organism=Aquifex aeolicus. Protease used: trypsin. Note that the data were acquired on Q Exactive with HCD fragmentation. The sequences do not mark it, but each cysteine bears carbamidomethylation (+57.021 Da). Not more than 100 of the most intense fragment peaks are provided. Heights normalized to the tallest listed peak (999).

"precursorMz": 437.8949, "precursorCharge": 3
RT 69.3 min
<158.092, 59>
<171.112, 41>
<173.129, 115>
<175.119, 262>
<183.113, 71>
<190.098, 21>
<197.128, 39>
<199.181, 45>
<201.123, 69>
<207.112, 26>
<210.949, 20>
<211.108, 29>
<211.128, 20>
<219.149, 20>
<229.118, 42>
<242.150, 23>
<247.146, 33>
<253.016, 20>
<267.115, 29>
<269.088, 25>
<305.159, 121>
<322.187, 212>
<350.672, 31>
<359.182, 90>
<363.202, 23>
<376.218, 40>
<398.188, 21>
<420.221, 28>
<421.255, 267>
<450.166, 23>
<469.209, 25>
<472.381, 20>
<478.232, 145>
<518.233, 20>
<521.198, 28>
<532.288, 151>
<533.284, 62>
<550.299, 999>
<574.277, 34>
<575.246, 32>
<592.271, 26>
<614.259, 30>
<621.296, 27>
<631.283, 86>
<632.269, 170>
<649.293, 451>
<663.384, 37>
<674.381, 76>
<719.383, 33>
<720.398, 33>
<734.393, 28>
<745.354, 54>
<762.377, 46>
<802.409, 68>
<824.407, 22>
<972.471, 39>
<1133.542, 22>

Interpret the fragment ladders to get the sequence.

The precursor at m/z 437.8949 with charge 3+ has a neutral mass of 1310.663 Da.

y ladder from the C-terminus, baseline water + proton = 19.018:
y1 175.119: +156.101 = R
y2 322.187: +147.068 = F
y3 421.255: +99.068 = V
y4 550.299: +129.044 = E
y5 663.384: +113.085 = L/I
y6 720.398: +57.014 = G
Step from the last y ion to MH+: 591.27 = unidentified residues

Take a proton (1.007) as the start and read the b series from the N-terminus:
b(n) 363.202: +362.195 = unidentified residues
b(n) 478.232: +115.030 = D
b(n) 592.271: +114.039 = N
b(n) 649.293: +57.022 = G
b(n) 762.377: +113.084 = L/I

Combined: <gap 362.195>DNGLEVFR. These steps give only the mass of each gap. Leu and Ile weigh the same, so both are written L.

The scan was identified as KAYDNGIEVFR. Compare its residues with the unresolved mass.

The gap of 362.195 is KAY, calculated 362.195.
Whole peptide: calculated 1310.662 Da, measured 1310.663.

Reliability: 99%
Ion assignments:
- y1+, 175.119
- y2+, 322.187
- y3+, 421.255
- y4+, 550.299
- y5+, 663.384
- y6+, 720.398
- b3+, 363.202
- b4+, 478.232
- b5+, 592.271
- b6+, 649.293
- b7+, 762.377
- y1-NH3+, 158.092
- y2-NH3+, 305.159
- y4-H2O+, 532.288
- b2-NH3+, 183.113
- b5-NH3+, 575.246
- b6-H2O+, 631.283
- b6-NH3+, 632.269
- b7-NH3+, 745.354
- b9-H2O+, 972.471
- a6+, 621.296
- internal-GI, 171.112
- internal-EV-CO, 201.123
- internal-EV-H2O, 211.108
- internal-VF-CO, 219.149
- internal-EV, 229.118
- internal-VF, 247.146